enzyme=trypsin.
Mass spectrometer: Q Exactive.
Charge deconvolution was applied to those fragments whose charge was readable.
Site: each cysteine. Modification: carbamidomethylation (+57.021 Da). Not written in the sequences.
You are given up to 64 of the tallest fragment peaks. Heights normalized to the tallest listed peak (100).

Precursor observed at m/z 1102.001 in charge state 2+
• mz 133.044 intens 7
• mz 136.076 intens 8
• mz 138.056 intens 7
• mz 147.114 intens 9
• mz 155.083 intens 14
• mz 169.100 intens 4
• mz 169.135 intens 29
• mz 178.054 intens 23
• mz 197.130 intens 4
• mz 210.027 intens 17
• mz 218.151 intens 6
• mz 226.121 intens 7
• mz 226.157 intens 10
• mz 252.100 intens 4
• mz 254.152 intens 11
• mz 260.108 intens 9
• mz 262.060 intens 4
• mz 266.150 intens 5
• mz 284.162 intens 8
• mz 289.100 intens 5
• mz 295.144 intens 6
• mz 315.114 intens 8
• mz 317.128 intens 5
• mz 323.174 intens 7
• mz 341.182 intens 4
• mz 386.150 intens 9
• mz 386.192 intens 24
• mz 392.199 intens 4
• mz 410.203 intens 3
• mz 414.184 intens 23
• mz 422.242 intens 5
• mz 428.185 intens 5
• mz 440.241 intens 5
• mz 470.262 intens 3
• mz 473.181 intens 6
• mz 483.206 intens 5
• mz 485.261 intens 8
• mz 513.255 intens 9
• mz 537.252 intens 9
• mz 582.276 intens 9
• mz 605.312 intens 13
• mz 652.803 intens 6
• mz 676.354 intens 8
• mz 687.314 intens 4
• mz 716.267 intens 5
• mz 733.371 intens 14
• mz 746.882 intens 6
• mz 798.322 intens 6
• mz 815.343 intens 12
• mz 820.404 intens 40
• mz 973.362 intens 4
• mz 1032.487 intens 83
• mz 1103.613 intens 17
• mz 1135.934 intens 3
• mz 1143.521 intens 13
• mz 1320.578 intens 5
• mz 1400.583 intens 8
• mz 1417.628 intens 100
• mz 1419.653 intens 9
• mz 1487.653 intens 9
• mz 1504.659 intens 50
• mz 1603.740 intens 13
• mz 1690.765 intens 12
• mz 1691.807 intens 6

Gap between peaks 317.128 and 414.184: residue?
Taking the difference yields 97.056, in agreement with proline (P), residue mass 97.053.

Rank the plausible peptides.
VCGPVSVSPCQPDSGACQVAK (prob. 99%)

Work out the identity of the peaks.
imm. C(cam) at 133.044; y1 at 147.114; int GP at 155.083; int PV-CO at 169.135; int PV at 197.130; y2 at 218.151; int QP at 226.121; int GPV at 254.152; b2 at 260.108; int PVS-H2O at 266.150; int PVS at 284.162; int CQ at 289.100; int CGP at 315.114; b3 at 317.128; int GPVS at 341.182; int PCQ at 386.150; a4 at 386.192; b4 at 414.184; int PVSVS at 470.262; int PCQP at 483.206; a5 at 485.261; b5 at 513.255; b6-H2O at 582.276; y5 at 605.312; y6 at 676.354; y7 at 733.371; y8 at 820.404; y10 at 1032.487; y11-NH3 at 1143.521; y12 at 1320.578; y13 at 1417.628; y14 at 1504.659; y15 at 1603.740; y16 at 1690.765

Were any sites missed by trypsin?
No.

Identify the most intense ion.
It is y13 at m/z 1417.628: the last 13 residues (PCQPDSGACQVAK), charge 1+.